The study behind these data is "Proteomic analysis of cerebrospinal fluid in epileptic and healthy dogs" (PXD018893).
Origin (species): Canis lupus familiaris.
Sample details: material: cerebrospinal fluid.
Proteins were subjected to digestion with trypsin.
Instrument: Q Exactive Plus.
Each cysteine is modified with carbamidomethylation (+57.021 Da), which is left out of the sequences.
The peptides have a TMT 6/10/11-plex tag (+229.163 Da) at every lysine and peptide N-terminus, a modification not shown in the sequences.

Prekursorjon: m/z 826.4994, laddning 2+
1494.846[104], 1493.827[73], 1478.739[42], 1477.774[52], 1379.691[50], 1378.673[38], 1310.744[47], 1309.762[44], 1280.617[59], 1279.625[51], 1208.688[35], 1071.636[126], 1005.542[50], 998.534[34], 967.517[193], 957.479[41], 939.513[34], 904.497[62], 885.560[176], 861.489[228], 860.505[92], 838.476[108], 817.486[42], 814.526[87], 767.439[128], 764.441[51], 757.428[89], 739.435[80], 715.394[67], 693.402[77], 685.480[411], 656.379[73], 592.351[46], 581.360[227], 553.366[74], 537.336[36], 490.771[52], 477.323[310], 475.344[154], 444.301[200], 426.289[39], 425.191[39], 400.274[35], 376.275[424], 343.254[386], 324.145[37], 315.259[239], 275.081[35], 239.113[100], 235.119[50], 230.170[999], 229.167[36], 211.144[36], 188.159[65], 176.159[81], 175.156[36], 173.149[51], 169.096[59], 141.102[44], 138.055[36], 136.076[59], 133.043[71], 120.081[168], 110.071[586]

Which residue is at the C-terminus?
Lysine (K)

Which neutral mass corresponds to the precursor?
The calculation (m/z − 1.00728) × 2 returns 1650.984 Da.

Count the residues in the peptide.
It has 10 residues.

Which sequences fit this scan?
ITHWAEPIVK (very high, 99%)

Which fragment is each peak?
110.071 immonium H
211.144 internal PI
230.170 cleaved tag
239.113 internal TH
315.259 a1
324.145 internal HW
343.254 b1
376.275 y1
425.191 internal THW
426.289 b2-H2O
444.301 b2
475.344 y2
553.366 a3
581.360 b3
685.480 y4
767.439 b4
814.526 y5
838.476 b5
885.560 y6
967.517 b6
1071.636 y7
1208.688 y8

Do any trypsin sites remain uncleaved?
Zero.